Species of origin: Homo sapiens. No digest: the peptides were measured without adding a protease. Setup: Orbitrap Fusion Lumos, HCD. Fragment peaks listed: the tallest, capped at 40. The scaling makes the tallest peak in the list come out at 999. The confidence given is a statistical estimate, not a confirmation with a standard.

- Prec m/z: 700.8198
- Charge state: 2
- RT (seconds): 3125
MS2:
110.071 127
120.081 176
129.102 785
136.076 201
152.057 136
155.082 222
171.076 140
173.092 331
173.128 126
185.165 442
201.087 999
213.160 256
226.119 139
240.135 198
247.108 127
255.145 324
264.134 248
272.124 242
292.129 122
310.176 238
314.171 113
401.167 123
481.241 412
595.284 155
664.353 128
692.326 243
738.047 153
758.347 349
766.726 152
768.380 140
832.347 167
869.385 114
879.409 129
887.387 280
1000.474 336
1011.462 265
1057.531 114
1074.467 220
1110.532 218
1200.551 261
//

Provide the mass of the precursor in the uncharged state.
First m/z − 1.00728, then × 2: 1399.625 Da.

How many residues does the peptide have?
Residue count: 12.

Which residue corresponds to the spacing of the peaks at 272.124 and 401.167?
The match is glutamate (E): gap 129.043, residue mass 129.043.

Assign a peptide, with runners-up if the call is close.
AEAELEYNPEHV, 0.99

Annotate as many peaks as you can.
[(110.07, "Imm-H"), (136.08, "Imm-Y"), (173.09, "a(2)"), (201.09, "b(2)"), (255.15, "y(2)"), (272.12, "b(3)"), (314.17, "internal AEL"), (401.17, "b(4)"), (481.24, "y(4)"), (595.28, "y(5)"), (758.35, "y(6)"), (869.39, "y(7)-H2O"), (887.39, "y(7)"), (1000.47, "y(8)"), (1200.55, "y(10)")]

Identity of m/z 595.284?
At m/z 595.284: y(5), corresponding to the last 5 residues (NPEHV), charge 1+.

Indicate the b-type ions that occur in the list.
b2, b3 and b4.

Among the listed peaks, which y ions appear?
y2, y4, y5, y6, y7, y8 and y10.